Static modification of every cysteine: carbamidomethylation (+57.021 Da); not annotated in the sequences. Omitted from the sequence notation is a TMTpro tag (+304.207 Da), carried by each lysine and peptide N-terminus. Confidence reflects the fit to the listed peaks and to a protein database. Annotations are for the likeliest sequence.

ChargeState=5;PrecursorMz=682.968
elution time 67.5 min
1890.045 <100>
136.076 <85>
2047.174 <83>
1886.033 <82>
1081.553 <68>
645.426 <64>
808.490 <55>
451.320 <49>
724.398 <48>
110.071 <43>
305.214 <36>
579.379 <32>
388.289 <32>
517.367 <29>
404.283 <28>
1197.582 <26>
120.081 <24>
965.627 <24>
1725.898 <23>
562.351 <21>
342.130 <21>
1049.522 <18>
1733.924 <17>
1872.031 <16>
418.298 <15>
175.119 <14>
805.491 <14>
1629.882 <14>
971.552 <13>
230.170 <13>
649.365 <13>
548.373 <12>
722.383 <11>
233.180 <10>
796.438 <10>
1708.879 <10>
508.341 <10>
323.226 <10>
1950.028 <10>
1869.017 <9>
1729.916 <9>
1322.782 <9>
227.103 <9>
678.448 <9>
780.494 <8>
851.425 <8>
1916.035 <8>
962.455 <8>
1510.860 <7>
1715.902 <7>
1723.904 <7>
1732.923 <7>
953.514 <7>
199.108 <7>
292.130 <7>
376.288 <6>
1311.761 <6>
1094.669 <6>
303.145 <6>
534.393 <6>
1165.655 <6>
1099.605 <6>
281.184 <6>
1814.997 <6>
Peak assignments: y(1) +K 451.320, y(2) +Q 579.379, y(3) +V 678.448, b(1) +V 404.283, b(2) +L 517.367, b(3) +Q 645.426, b(4) +Y 808.490, b(5) +Y 971.552, b(6) +Q 1099.605, b(10) 1950.028, y(2)-NH3 562.351, a(1) 376.288, a(4) 780.494, internal-PED 342.130, internal-CEK 722.383, internal-ECEK 851.425, immonium Y 136.076, tag ion 305.214
Match: VLQYYQECEKPEDLGSANVQK (near certain, 99%)
Modified residues: only the fixed ones
Formula: C132[13C]21H243N31[15N]6O47S
Calculated monoisotopic mass: 3409.8009 Da
Bond coverage: 10 of 20
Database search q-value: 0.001
Residues the ladder does not order: E7-K10, P11-N18

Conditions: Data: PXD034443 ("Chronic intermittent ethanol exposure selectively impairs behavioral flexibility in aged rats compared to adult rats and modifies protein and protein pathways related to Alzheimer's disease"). The sample was taken from Rattus norvegicus. Digestion protease: trypsin. The mass spectrometer was Q Exactive HF.